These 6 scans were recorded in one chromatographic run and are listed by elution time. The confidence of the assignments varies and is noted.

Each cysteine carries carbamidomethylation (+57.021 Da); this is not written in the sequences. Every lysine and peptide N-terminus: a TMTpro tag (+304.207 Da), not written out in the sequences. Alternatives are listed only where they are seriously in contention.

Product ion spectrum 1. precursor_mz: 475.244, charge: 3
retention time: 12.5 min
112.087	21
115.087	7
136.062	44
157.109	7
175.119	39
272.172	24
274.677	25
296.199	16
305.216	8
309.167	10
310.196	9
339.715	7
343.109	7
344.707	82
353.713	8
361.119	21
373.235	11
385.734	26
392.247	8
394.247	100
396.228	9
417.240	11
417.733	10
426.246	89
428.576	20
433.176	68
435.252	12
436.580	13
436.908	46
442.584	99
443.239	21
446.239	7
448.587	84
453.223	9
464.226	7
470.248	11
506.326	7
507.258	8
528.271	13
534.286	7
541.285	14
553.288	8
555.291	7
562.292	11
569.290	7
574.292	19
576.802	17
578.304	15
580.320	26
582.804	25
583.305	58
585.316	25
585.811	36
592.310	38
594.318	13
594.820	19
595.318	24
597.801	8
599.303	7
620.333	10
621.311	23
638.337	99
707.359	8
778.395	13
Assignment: SS(ph)ARRYSGR [less likely]
Ion assignments: 638.337 [y5], 442.584 [precursor-H3PO4^3], 344.707 [b4-H3PO4^2], 175.119 [y1], 621.311 [y5-NH3], 112.087 [immonium R-NH3], 620.333 [y5-H2O], 392.247 [b1], 305.216 [whole tag], 553.288 [b6^2], 157.109 [y1-H2O], 464.226 [y4-H2O]

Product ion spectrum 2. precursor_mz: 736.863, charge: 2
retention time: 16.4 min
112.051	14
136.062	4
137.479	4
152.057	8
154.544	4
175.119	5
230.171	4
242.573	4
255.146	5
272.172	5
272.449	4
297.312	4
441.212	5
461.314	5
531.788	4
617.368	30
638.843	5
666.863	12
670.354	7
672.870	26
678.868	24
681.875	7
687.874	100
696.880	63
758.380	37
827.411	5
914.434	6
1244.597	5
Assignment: unidentified

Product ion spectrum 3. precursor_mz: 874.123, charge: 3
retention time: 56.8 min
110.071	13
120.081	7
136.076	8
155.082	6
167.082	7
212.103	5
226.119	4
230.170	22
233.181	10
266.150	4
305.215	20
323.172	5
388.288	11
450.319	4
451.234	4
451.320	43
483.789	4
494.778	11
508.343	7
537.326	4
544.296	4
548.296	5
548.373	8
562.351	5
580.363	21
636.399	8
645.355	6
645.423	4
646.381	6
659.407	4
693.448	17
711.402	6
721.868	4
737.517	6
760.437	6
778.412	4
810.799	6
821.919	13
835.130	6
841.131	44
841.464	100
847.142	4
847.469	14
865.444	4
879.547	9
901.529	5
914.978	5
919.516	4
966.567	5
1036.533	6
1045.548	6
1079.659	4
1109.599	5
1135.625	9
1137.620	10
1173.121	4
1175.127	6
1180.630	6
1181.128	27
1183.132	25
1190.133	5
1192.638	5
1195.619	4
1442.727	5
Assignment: not identified

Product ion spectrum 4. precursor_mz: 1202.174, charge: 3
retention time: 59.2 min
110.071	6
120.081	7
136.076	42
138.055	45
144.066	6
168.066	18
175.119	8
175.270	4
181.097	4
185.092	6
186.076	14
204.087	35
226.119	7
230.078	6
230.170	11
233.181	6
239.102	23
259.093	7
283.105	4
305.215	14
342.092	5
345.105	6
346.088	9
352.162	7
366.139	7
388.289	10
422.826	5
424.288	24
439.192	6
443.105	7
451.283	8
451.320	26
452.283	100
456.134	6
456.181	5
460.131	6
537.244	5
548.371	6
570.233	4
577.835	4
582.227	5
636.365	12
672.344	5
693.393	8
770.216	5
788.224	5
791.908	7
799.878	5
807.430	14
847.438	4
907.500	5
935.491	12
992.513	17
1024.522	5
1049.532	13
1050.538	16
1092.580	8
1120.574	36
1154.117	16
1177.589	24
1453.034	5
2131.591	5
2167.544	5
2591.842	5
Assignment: FPSGNQGGAGPS(ph)QGSGGGTGGSVYTEDNDDDLYG [less likely]; else FPSGNQGGAGPSQGSGGGTGGS(ph)VYTEDNDDDLYG [less likely]; else FPSGNQGGAGPSQGS(ph)GGGTGGSVYTEDNDDDLYG [less likely]; else FPSGNQGGAGPSQGSGGGT(ph)GGSVYTEDNDDDLYG [less likely]
These differ only in where the modification sits.
Ion assignments, assuming the first: 452.283 [b1], 136.076 [immonium Y], 1120.574 [b9], 1177.589 [b10], 424.288 [a1], 239.102 [y2], 992.513 [b7], 1050.538 [b8+i], 305.215 [whole tag], 807.430 [b5], 1049.532 [b8], 935.491 [b6], 636.365 [b3], 346.088 [DDD internal], 693.393 [b4], 1092.580 [a9], 120.081 [immonium F], 226.119 [AGP internal], 460.131 [DNDD internal], 345.105 [DND internal], 230.078 [DN internal], 185.092 [PS internal], 907.500 [a6]

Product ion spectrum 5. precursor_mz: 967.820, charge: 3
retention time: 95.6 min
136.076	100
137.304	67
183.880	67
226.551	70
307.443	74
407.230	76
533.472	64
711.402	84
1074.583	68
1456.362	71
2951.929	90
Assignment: unknown

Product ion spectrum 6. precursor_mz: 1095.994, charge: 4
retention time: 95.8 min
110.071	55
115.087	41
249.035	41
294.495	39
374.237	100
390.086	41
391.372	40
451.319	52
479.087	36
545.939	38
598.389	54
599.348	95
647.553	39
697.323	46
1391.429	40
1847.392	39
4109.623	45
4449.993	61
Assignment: not identified

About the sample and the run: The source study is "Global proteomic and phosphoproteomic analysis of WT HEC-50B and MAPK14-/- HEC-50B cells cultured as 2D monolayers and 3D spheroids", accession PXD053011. The sample was taken from Homo sapiens. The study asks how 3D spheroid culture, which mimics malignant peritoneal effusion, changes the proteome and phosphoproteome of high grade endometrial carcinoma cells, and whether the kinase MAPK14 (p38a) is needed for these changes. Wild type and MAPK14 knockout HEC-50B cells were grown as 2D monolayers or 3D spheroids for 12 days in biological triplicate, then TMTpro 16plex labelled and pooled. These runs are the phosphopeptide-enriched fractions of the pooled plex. Peptides were produced with trypsin as the protease. MS2 spectra: HCD, acquired on Orbitrap Exploris 480.